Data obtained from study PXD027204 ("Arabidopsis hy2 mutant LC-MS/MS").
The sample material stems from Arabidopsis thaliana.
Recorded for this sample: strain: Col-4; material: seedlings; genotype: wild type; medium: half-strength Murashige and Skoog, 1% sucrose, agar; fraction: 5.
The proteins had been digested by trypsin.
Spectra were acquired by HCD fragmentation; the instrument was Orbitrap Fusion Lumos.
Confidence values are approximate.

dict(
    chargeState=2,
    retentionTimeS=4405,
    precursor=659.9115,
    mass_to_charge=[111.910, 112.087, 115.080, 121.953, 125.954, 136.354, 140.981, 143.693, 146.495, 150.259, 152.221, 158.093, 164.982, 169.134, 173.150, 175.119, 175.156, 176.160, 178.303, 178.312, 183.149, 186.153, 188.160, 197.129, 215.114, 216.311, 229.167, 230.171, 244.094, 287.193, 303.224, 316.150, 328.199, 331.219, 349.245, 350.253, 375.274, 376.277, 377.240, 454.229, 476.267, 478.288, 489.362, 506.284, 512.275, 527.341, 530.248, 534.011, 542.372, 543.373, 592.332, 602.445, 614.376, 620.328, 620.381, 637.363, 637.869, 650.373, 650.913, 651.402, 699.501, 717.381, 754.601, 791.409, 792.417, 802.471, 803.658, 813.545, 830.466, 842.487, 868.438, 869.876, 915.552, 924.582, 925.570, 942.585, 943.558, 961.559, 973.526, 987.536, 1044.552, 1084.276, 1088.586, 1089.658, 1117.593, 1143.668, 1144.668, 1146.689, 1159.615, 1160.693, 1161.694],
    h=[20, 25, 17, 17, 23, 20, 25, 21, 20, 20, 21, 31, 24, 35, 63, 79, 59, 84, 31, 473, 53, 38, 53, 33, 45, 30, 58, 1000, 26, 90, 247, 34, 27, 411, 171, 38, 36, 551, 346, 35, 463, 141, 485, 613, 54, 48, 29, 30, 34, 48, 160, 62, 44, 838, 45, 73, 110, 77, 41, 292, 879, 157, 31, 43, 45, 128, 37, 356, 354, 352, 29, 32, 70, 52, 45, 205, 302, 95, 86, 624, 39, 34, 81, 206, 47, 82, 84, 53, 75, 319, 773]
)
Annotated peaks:
ion	m/z
intact tag	230.171
EN internal	244.094
a1	349.245
y4^2	350.253
y1	376.277
b1	377.240
ENPI internal	454.229
a2	478.288
y2	489.362
b2	506.284
a3	592.332
y3	602.445
b3	620.328
precursor-H2O^2	650.913
precursor-NH3^2	651.402
y4	699.501
b4	717.381
a5	802.471
y5	813.545
b5	830.466
a6	915.552
y6-H2O	924.582
y6	942.585
b6	943.558
Leading candidate: (+229.16)-FENPILK(+229.16), 99%
Modifications: a TMT 6/10/11-plex tag on the N-terminus and a TMT 6/10/11-plex tag on K7
Elemental formula: C57[13C]8H105N11[15N]2O15
Neutral mass: 1317.808 Da
Order not shown by the fragments: none
Likely co-fragmented peptide: (+229.16)-TPVSLDMLGR/2 at m/z 659.37, with y1 175.119, y4 476.267, b3 527.341, b4 614.376, y7 791.409, b6 842.487, b7 973.526, y9 987.536